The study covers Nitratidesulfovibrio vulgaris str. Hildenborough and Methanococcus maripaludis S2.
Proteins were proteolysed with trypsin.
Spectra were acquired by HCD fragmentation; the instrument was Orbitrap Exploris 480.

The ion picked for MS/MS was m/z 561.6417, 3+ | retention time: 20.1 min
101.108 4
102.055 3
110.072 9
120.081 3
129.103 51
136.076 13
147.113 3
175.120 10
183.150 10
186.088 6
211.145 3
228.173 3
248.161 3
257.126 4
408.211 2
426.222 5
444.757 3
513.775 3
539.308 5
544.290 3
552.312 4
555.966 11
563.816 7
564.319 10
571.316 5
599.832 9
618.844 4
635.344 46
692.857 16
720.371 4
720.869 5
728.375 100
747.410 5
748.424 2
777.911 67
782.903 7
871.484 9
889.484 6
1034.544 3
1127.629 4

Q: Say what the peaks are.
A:
| m/z | ion |
|---|---|
| 175.120 | y1+ +R |
| 444.757 | y7++ |
| 692.857 | y11++ |
| 728.375 | y12++ +A |
| 777.911 | y13++ +V |
| 228.173 | b2+ +KV |
| 871.484 | y7-NH3+ |
| 1034.544 | y8-NH3+ |
| 211.145 | b2-NH3+ |
| 101.108 | a1+ |
| 555.966 | p-NH3+++ |
| 120.081 | imm. F |
| 136.076 | imm. Y |

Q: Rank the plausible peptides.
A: KVADAFYPRPVTYR - 98%

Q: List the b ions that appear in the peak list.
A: b2.

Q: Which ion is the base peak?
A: At m/z 728.375 the ion is y12++, which denotes the last 12 residues (ADAFYPRPVTYR), charge 2+.

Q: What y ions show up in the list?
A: y1, y7, y11, y12 and y13.